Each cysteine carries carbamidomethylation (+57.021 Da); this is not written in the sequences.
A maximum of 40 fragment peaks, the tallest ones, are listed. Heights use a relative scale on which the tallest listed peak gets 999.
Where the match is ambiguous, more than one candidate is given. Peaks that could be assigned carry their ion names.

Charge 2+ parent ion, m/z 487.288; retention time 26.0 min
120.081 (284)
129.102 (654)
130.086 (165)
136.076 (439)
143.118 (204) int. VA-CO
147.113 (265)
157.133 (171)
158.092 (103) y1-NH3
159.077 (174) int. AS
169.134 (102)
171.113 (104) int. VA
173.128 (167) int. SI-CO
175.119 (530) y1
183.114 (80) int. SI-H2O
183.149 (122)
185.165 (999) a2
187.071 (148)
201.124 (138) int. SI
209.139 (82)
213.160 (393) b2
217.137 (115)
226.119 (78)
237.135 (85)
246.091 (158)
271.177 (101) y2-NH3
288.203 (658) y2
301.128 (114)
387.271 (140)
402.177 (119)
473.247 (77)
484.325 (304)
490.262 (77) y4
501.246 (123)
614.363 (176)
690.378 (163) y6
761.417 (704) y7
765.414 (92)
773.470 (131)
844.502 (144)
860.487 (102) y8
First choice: IVASISDLR (almost certain)
Matched intensity: 52%
Backbone bonds with an ion: 6 of 8
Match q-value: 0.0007
Observed mass: 972.561 Da

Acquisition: Proteins were proteolysed with trypsin. MS2 spectra: HCD, acquired on Q Exactive HF.